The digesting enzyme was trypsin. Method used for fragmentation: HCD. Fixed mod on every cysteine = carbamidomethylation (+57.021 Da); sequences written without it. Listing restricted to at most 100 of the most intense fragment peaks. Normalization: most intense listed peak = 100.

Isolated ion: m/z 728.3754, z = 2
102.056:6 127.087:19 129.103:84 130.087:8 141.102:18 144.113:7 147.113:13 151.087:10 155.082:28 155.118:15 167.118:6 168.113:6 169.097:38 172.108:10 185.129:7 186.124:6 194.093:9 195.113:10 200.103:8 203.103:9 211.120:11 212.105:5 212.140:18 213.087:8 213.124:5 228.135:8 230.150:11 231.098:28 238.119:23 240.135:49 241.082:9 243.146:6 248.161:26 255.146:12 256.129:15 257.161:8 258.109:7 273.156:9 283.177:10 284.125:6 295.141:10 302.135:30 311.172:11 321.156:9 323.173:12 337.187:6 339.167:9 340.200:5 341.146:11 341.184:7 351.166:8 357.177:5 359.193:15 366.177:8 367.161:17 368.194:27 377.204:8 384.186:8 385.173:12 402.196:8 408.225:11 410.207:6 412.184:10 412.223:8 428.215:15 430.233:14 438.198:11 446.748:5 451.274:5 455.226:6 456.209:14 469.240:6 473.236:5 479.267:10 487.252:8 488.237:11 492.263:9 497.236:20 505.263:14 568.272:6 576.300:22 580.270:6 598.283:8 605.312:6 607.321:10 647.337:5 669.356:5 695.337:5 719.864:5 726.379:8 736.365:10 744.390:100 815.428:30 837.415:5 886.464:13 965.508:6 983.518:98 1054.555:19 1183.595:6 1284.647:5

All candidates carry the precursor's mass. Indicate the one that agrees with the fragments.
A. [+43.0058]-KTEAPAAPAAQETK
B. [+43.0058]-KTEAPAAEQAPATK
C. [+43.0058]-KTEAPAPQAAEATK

A - [+43.0058]-KTEAPAAPAAQETK. Matched b and y ions: 18 for A, 14 for B and 14 for C.

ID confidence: 99%
Ions assigned:
102.056	imm E
129.103	y1-H2O
130.087	y1-NH3
144.113	a1
147.113	y1
172.108	b1
230.150	y2-H2O
240.135	internal APA
248.161	y2
255.146	b2-H2O
256.129	b2-NH3
273.156	b2
284.125	internal TEA-H2O
302.135	internal TEA
311.172	internal APAA
337.187	internal PAAP
359.193	y3-H2O
368.194	internal PAAQ
377.204	y3
384.186	b3-H2O
385.173	b3-NH3
402.196	b3
408.225	internal PAAPA
455.226	b4-H2O
456.209	b4-NH3
473.236	b4
487.252	y4-H2O
488.237	y4-NH3
492.263	y10²⁺
497.236	internal PAAQE
505.263	y4
576.300	y5
598.283	internal PAAQET
647.337	y6
695.337	b7-NH3
719.864	precursor-NH3²⁺
726.379	y7-H2O
744.390	y7
815.428	y8
886.464	y9
965.508	y10-H2O
983.518	y10
1054.555	y11
1183.595	y12
1284.647	y13